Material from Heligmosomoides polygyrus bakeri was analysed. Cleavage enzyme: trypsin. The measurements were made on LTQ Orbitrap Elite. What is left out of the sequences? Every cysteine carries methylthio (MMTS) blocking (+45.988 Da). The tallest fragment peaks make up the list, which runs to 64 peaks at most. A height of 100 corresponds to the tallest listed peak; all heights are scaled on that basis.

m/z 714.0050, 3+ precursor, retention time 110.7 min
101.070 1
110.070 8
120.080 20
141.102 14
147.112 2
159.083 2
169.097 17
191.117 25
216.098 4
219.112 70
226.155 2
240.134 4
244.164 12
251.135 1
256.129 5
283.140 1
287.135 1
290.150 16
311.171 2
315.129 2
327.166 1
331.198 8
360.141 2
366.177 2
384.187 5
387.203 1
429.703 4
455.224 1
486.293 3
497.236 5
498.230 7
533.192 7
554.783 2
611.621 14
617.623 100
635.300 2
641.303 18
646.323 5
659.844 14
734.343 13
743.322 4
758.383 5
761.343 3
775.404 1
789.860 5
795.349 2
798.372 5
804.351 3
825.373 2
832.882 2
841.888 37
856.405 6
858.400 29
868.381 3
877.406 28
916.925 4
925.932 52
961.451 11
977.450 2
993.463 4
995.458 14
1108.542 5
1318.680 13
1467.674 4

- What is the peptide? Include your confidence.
  FAAPASQCPIIHPDWESPK
Estimated probability: 99%
Not ruled out: nothing close

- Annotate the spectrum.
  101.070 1 Q immonium
110.070 8 H immonium
120.080 20 F immonium
141.102 14 internal AP-CO
147.112 2 y1+
159.083 2 ?
169.097 17 internal AP
191.117 25 a2+
216.098 4 internal SQ
219.112 70 b2+
226.155 2 y2-H2O+
240.134 4 internal AAP
244.164 12 y2+
251.135 1 ?
256.129 5 internal PAS
283.140 1 ?
287.135 1 internal ASQ
290.150 16 b3+
311.171 2 internal AAPA
315.129 2 ?
327.166 1 internal APAS
331.198 8 y3+
360.141 2 internal CPI
366.177 2 ?
384.187 5 internal PASQ
387.203 1 b4+
429.703 4 y7++
455.224 1 ?
486.293 3 ?
497.236 5 ?
498.230 7 y8++
533.192 7 ?
554.783 2 ?
611.621 14 ?
617.623 100 y16+++
635.300 2 ?
641.303 18 y17+++
646.323 5 y5+
659.844 14 y11++
734.343 13 y12++
743.322 4 ?
758.383 5 ?
761.343 3 y6+
775.404 1 ?
789.860 5 y13-NH3++
795.349 2 ?
798.372 5 y13++
804.351 3 ?
825.373 2 ?
832.882 2 y14-H2O++
841.888 37 y14++
856.405 6 ?
858.400 29 y7+
868.381 3 ?
877.406 28 y15++
916.925 4 y16-H2O++
925.932 52 y16++
961.451 11 y17++
977.450 2 y8-H2O+
993.463 4 ?
995.458 14 y8+
1108.542 5 y9+
1318.680 13 y11+
1467.674 4 y12+